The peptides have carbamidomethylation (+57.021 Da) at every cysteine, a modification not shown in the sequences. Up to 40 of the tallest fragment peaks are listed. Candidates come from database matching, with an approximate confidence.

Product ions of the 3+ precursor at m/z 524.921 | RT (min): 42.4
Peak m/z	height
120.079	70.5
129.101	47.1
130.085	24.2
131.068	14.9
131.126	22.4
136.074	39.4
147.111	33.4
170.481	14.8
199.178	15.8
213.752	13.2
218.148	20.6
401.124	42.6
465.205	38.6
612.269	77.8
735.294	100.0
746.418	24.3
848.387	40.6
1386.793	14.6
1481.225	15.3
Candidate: YNREGDLLFSCAK
ID confidence: 99%
Other possibilities: none found
Modifications: only the fixed ones | Calculated monoisotopic mass: 1571.7402 Da | Cleavages seen: 6 of 12 | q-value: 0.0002
Interpreted peaks: 120.079: F immonium | 129.101: y1-H2O | 130.085: y1-NH3 | 136.074: Y immonium | 147.111: y1 | 218.148: y2 | 465.205: y4 | 612.269: y5 | 735.294: b6 | 848.387: b7

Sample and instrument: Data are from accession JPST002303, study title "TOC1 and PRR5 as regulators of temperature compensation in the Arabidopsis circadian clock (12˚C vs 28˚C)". The analysed material came from Arabidopsis thaliana. Digested with trypsin. MS/MS on Orbitrap Exploris 480, fragmentation by HCD.